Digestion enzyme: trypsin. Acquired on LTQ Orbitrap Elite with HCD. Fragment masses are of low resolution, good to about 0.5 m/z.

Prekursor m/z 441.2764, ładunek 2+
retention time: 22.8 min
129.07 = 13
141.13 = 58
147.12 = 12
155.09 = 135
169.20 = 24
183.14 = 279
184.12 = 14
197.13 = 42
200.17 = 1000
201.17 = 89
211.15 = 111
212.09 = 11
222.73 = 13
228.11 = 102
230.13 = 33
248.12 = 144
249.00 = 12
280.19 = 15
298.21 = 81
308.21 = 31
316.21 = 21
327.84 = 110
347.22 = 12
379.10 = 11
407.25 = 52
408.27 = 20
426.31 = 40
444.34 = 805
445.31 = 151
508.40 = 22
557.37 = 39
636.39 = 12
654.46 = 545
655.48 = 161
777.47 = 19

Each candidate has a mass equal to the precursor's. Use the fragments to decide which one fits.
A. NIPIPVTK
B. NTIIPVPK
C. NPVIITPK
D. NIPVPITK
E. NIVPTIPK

A. Compare the matched b and y ions: 9 for A, 1 for B, 3 for C, 7 for D and 5 for E.

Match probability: 99%
Fragment annotation: 147.12 y_1; 200.17 a_2; 211.15 b_2-NH3; 228.11 b_2; 230.13 y_2-H2O; 248.12 y_2; 308.21 b_3-NH3; 327.84 y_6 2+; 347.22 y_3; 426.31 y_4-H2O; 444.34 y_4; 445.31 y_4 M+1; 557.37 y_5; 636.39 y_6-H2O; 654.46 y_6; 655.48 y_6 M+1